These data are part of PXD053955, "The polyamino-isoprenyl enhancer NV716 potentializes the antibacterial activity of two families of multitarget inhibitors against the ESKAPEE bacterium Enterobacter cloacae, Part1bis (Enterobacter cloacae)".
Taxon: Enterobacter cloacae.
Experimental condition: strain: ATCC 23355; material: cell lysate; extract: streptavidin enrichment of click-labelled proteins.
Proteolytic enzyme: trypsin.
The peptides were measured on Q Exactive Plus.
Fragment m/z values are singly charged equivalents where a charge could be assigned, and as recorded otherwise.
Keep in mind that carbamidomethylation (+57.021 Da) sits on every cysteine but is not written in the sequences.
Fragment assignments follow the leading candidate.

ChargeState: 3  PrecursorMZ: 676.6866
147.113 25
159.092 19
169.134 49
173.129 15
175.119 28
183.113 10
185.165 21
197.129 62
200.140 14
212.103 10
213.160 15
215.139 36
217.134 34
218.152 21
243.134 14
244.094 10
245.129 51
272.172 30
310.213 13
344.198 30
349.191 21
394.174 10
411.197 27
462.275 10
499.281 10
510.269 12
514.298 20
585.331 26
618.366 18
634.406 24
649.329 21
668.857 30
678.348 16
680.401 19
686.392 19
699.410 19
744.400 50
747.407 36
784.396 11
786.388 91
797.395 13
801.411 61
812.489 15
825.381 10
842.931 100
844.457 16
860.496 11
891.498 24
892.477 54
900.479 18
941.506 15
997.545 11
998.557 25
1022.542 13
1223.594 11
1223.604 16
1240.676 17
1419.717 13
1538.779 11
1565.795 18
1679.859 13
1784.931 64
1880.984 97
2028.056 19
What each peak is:
y1	147.113
internal PV-CO	169.134
internal VI-CO	185.165
internal PV	197.129
y2-H2O	200.140
internal VI	213.160
internal IE-CO	215.139
a2	217.134
y2	218.152
internal IE	243.134
b2	245.129
internal PVI	310.213
b3	344.198
y3	349.191
y4	462.275
y9(2+)	499.281
y6	618.366
y12(2+)	678.348
y7	747.407
y14(2+)	786.388
y15(2+)	842.931
y8	860.496
y16(2+)	892.477
y9	997.545
y11	1240.676
b15	1679.859
y17	1880.984
p	2028.056
Top hit: FPVISEDKDHIEGVLMAK
How sure: almost certain
PTMs: none
Molecular formula: C91H146N22O28S
Calculated monoisotopic mass: 2027.0398 Da
Precursor error: -0.9 ppm
Matched intensity: 55%
Cleavages seen: 14 of 17
Taxon: Enterobacter cloacae
Precursor neutral mass: 2027.038 Da
Order taken from the database: S5-E6, K8-D9, G13-V14